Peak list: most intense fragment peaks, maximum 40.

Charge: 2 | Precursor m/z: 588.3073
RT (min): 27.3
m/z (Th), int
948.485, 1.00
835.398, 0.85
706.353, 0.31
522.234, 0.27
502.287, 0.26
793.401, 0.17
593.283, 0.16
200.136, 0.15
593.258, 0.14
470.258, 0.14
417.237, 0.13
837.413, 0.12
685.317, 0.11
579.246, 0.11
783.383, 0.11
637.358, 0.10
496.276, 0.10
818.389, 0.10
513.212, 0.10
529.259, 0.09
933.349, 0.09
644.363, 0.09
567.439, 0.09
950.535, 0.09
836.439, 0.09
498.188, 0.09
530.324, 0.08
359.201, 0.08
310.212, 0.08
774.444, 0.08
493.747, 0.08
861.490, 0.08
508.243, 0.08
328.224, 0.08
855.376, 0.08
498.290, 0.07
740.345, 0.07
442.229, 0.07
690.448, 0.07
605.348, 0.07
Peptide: NILELAAEM[+15.9949]R
Probability correct: 0.99
PTMs: oxidation on M9; Calculated monoisotopic mass: 1174.6016 Da; Precursor mass error: -1.3 ppm; Explained intensity: 50%; Backbone bonds with an ion: 5 of 9; Measured neutral mass: 1174.600 Da
Matched peaks:
ion	m/z
y(4)	522.234
y(5)	593.283
y(6)	706.353
y(7)	835.398
y(8)	948.485
b(4)	470.258
b(6)-NH3	637.358
b(8)-H2O	836.439
a(2)	200.136

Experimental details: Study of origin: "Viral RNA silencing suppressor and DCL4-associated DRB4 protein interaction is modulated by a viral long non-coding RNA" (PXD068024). Sample: Nicotiana benthamiana. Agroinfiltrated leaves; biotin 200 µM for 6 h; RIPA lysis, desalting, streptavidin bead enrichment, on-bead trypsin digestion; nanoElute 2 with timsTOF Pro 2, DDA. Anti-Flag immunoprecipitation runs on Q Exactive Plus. Sample details: material: leaf; treatment: TurboID-EYFP-p14 (bait); extract: streptavidin enrichment of biotinylated proteins; dose: 200 µM biotin; time: 40 h post-infiltration plus 6 h biotin; method: timsTOF Pro 2, DDA. The enzyme used for digestion was trypsin.